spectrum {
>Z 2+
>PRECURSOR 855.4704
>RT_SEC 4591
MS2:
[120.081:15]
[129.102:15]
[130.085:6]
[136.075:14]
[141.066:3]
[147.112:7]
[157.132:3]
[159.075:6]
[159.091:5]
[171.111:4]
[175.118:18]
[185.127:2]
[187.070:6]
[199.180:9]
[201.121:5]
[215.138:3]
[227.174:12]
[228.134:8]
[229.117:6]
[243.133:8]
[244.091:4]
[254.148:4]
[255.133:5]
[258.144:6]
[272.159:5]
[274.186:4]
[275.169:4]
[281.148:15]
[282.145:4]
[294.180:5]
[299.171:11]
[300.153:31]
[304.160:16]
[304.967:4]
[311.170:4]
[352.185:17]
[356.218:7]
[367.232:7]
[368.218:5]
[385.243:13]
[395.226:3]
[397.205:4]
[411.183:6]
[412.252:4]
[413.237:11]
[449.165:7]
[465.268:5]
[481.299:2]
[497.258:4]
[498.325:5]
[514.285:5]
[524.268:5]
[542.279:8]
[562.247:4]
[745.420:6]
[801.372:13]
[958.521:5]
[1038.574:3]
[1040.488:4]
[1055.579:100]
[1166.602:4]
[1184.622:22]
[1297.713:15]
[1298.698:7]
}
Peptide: LN(+0.98)ALLEPGGVLTINER (fairly high, 95%)
Modifications: deamidation on N2
Molecular formula: C75H128N20O25
Theoretical neutral mass: 1708.9360 Da
Precursor mass error: -5.7 ppm
Explained intensity: 59%
Bond coverage: 9 of 15
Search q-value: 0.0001
From protein: Midasin (Mdn1, A2ANY6)
Precursor neutral mass: 1708.926 Da
Residues whose order the peaks leave open: L1-N2, G8-V10, L11-N14
Marked peaks: 175.12: y1, 304.16: y2, 745.42: y6, 958.52: y9, 1055.58: y10, 1184.62: y11, 1297.71: y12, 229.12: b2, 300.15: b3, 413.24: b4, 1166.60: y11-H2O, 282.15: b3-H2O, 395.23: b4-H2O, 201.12: a2, 272.16: a3, 385.24: a4, 157.13: int AL-CO, 159.08: int N(+0.98)A-CO, 185.13: int AL, 187.07: int N(+0.98)A, 199.18: int LL-CO, 215.14: int LT, 227.17: int LL, 228.13: int IN, 243.13: int LE, 244.09: int NE, 311.17: int PGGV, 356.22: int LLE, 397.21: int LEPG

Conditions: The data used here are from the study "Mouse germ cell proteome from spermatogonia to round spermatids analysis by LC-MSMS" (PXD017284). The sample under study is from Mus musculus. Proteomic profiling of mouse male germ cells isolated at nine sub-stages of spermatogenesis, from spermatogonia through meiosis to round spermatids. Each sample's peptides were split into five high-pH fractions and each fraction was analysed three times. The sample: material: male germ cells; fraction: fraction 2. The digestion used trypsin. Setup: Q Exactive HF, HCD.